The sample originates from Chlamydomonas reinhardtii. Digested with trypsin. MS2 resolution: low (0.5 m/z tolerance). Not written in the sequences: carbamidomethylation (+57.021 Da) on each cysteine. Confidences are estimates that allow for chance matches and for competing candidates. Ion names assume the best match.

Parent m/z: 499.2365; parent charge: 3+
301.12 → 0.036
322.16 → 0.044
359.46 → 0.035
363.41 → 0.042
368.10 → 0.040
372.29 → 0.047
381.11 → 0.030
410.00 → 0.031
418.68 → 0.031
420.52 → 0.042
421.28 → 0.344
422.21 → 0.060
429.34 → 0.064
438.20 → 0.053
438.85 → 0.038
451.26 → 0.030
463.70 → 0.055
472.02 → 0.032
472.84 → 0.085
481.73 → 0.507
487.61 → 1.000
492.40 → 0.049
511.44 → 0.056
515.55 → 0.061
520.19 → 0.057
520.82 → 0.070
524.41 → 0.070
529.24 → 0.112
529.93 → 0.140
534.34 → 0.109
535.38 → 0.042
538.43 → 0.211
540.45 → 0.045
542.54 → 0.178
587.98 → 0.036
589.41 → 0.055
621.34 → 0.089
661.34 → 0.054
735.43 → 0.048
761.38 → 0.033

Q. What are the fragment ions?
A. [(322.16, "y2 +M(+15.99)R"), (421.28, "y3 +V"), (534.34, "y4 +I"), (621.34, "y5 +S"), (735.43, "y6 +N"), (301.12, "b2 +YH"), (761.38, "b8"), (481.73, "b10++ +NS"), (538.43, "b11++ +I"), (661.34, "b13++ +VM(+15.99)"), (472.84, "b10-H2O++"), (529.24, "b11-H2O++"), (422.21, "y3 M+1"), (535.38, "y4 M+1")]

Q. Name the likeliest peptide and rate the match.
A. YHSGGASTNSIVM(+15.99)R
Assignment confidence: 99%

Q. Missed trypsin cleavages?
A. Zero missed sites.